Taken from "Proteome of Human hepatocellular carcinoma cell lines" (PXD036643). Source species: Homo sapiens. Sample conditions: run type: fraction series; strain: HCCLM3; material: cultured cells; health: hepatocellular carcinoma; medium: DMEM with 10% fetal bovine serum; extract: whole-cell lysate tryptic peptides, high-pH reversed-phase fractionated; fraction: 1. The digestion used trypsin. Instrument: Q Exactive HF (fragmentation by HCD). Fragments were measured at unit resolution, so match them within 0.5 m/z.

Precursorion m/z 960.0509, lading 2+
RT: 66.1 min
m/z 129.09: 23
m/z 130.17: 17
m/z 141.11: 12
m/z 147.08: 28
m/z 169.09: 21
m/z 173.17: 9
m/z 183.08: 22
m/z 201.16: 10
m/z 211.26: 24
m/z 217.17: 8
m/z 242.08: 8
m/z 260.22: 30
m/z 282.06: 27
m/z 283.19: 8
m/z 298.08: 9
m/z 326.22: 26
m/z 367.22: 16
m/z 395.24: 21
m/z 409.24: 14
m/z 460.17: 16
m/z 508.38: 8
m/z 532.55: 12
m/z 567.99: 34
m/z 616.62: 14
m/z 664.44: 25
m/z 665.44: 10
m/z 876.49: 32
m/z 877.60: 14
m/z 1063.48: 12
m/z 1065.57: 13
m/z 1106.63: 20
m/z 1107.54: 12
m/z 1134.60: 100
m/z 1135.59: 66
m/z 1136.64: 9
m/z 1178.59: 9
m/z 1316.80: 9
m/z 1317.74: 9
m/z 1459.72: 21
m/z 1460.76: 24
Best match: APLIIRPDSGNPLDTVLK
Confidence: near certain, 99%
Calculated mass: 1918.0888 Da; Error: -0.8 ppm; Matched intensity: 66%; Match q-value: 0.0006; Species: Homo sapiens; Neutral mass: 1918.087 Da; Termini: one end was not made by the enzyme; Residues whose order the peaks leave open: A1-P2, P7-D8, S9-N11, P12-D14, T15-V16
Assigned peaks: y1-H2O = 129.09 | a2 = 141.11 | y1 = 147.08 | b2 = 169.09 | y2-H2O = 242.08 | y2 = 260.22 | b3 = 282.06 | a4 = 367.22 | b4 = 395.24 | y4 = 460.17 | b5 = 508.38 | b11^2+ = 567.99 | b6 = 664.44 | b6 isotope = 665.44 | b8 = 876.49 | b8 isotope = 877.60 | a11 = 1106.63 | b11 = 1134.60 | b11 isotope = 1135.59 | b14 = 1459.72